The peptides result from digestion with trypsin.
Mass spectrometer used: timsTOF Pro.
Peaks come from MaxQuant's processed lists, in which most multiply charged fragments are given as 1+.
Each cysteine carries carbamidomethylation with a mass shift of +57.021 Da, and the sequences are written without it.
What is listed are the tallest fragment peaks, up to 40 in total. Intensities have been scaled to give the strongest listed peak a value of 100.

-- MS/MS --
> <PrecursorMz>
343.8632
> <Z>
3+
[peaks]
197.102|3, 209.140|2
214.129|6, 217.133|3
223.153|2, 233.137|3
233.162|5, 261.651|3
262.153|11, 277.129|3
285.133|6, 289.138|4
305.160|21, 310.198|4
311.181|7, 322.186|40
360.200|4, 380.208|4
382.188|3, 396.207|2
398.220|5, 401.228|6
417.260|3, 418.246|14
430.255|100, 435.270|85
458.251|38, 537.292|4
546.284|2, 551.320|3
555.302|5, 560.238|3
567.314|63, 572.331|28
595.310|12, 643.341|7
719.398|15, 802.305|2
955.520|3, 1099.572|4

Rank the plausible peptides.
GRPFHLFR
Certainty: confident

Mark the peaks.
197.10,b_2-NH3
214.13,b_2
285.13,int(FH)
305.16,y_2-NH3
311.18,b_3
322.19,y_2
360.20,y_5++
382.19,int(PFH)
398.22,int(FHL)
401.23,int(RPF)
417.26,y_3-H2O
418.25,y_3-NH3
430.26,a_4
435.27,y_3
458.25,b_4
555.30,y_4-NH3
567.31,a_5
572.33,y_4
595.31,b_5
719.40,y_5
955.52,y_7-NH3